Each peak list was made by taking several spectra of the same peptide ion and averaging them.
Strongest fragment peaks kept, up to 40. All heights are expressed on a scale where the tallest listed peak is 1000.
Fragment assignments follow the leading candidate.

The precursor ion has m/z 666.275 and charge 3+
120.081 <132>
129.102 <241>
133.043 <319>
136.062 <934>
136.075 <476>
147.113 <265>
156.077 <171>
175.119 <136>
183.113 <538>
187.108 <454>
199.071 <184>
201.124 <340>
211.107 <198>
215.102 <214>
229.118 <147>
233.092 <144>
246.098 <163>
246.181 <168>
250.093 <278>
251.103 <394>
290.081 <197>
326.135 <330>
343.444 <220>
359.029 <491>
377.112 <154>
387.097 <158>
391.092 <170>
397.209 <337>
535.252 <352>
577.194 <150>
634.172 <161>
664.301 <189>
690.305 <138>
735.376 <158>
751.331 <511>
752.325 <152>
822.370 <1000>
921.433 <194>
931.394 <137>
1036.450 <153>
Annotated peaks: 822.370 [y7], 751.331 [y6], 535.252 [y4], 201.124 [a2], 326.135 [b3-18], 133.043 [immonium C(cam)], 147.113 [y1], 129.102 [y1-18], 211.107 [b2-18], 921.433 [y8], 664.301 [y5], 391.092 [internal DDC(+57.02)], 246.181 [y2], 377.112 [internal SEC(+57.02)], 1036.450 [y9], 752.325 [y6 isotope], 229.118 [b2]
Peptide: EVDVDDC(+57.02)QDVASEC(+57.02)EVK (confidence 0.99)
Modified residues: carbamidomethylation on C7 and carbamidomethylation on C14; Calculated mass: 1995.8038 Da; Share of listed intensity explained: 43%; Backbone bonds with an ion: 9 of 16; Source protein: Thioredoxin (TXN, P10599); Order not fixed by the main ion series: E1-V2, D3-Q8, C14-E15

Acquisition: The sample under study is from Homo sapiens. The fragments were produced by HCD.